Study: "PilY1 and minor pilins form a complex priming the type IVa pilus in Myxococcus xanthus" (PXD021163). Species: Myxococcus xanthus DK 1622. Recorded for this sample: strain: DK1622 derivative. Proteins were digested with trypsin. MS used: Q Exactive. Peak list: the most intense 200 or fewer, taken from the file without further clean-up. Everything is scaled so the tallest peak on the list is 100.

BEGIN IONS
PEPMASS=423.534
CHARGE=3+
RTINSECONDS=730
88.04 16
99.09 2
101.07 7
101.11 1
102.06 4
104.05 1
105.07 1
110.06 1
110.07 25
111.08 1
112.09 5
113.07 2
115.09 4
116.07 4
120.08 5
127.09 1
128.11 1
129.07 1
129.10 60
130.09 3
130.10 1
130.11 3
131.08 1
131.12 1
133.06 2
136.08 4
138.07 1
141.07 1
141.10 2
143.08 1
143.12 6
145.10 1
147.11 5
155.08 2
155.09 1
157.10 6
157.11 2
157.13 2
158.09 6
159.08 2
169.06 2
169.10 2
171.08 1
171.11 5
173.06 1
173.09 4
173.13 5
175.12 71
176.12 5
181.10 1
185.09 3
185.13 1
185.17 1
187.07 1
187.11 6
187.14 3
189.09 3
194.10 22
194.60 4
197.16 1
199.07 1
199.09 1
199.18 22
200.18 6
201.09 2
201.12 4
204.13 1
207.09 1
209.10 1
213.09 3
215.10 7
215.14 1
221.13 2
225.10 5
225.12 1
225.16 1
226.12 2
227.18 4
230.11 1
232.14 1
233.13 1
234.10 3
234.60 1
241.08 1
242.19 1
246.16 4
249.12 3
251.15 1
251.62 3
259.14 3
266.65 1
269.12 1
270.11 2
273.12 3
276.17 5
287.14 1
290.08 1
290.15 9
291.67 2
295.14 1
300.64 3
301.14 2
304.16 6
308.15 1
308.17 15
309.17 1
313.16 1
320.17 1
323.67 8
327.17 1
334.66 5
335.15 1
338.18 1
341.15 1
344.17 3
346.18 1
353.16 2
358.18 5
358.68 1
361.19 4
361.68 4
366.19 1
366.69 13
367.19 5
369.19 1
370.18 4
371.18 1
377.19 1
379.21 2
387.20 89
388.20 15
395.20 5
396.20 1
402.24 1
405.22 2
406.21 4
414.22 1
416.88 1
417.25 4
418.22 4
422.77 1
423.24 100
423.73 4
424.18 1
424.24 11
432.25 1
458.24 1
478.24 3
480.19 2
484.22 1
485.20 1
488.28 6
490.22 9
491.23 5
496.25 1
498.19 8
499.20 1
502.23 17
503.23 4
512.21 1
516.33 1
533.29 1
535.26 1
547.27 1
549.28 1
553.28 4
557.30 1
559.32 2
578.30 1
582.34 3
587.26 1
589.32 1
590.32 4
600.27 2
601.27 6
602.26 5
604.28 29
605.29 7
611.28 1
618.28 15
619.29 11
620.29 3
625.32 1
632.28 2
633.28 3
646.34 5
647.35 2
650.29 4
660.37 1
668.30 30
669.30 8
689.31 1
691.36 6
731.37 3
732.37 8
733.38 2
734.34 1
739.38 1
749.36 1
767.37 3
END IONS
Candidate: GLHSTGDVDPDR - 99%
Modified residues: none; Monoisotopic mass: 1267.5793 Da; Explained intensity: 43%; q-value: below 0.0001; Species: Myxococcus xanthus; Observed mass: 1267.580 Da
Peak assignments:
88.04 imm(D)
110.07 imm(H)
111.08 imm(H) isotope
112.09 imm(R-NH3)
131.08 int. TG-CO
141.07 int. TG-H2O
143.12 a2
157.11 y1-H2O
158.09 y1-NH3
159.08 int. TG
171.08 int. ST-H2O
171.11 b2
173.06 int. GD
175.12 y1
176.12 y1 isotope
185.09 int. DP-CO
187.11 int. DV-CO
189.09 int. ST
194.10 y3 2+
194.60 y3 2+ isotope
207.09 int. HS-H2O
213.09 int. DP
215.10 int. DV
225.10 int. HS
251.15 int. LH
251.62 y4 2+
273.12 y2-NH3
290.15 y2
308.17 b3
334.66 b7 2+
338.18 int. LHS
369.19 y3-H2O
370.18 y3-NH3
371.18 y3-NH3 isotope
377.19 b4-H2O
387.20 y3
388.20 y3 isotope
395.20 b4
396.20 b4 isotope
478.24 b5-H2O
484.22 y4-H2O
485.20 y4-NH3
490.22 b10 2+
496.25 b5
502.23 y4
503.23 y4 isotope
535.26 b6-H2O
553.28 b6
650.29 b7-H2O
668.30 b7
669.30 b7 isotope
739.38 a8
749.36 b8-H2O
767.37 b8
Probably mixed in: EGTAALER [z=2] - b2 187.07, y2 304.16, y3 417.25, y4 488.28, y5 559.32, y6 660.37